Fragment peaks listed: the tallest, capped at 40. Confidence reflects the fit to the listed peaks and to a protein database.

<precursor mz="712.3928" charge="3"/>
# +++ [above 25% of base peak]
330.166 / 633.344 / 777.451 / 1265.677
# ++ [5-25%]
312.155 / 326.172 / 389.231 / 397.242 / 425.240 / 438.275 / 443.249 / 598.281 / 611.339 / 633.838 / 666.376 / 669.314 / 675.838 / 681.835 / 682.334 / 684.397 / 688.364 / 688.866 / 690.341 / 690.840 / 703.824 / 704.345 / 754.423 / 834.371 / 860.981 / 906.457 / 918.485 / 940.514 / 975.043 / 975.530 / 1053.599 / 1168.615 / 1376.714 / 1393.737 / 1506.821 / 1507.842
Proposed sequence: SVLDTILQPDLYPELYKK, 99%
Modifications: none
Formula: C100H159N21O30
Calculated mass: 2134.1562 Da
Error: +0.2 ppm
Matched intensity: 68%
Cleavages seen: 11 of 17
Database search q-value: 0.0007
Protein match: Myo-inositol-1-phosphate synthase (MXAN_0452, Q1DF51)
Position in protein: 299-316
Organism: Myxococcus xanthus
Observed mass: 2134.157 Da
Fragment matches: y10 = 1265.677, y6 = 777.451, int(LDT) = 330.166, y10 2+ = 633.344, int(LDT-H2O) = 312.155, y11-NH3 2+ = 688.866, int(LDTI) = 443.249, y11-H2O 2+ = 688.364, y7 = 940.514, y11 = 1393.737, y15 2+ = 918.485, y11-NH3 = 1376.714, y8 = 1053.599, y16 2+ = 975.043, y12 = 1506.821, int(PDL) = 326.172, y9 = 1168.615, b6-H2O = 611.339, y6 2+ = 389.231, y14 2+ = 860.981, y3 = 438.275

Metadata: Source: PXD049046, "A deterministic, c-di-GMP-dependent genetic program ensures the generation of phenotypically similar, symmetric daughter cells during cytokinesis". The specimen is from Myxococcus xanthus. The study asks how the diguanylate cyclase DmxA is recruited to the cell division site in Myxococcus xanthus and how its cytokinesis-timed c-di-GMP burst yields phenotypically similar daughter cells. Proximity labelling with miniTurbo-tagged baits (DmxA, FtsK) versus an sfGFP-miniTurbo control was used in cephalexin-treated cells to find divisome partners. Experimental condition: material: cells; treatment: biotin 100 µM and cephalexin 35 µg/ml; time: 4 h; medium: 1% CTT liquid medium; extract: streptavidin enrichment of biotinylated proteins, on-bead tryptic digest. Proteins were cut into peptides with trypsin. MS2 spectra: HCD, acquired on Orbitrap Exploris 480.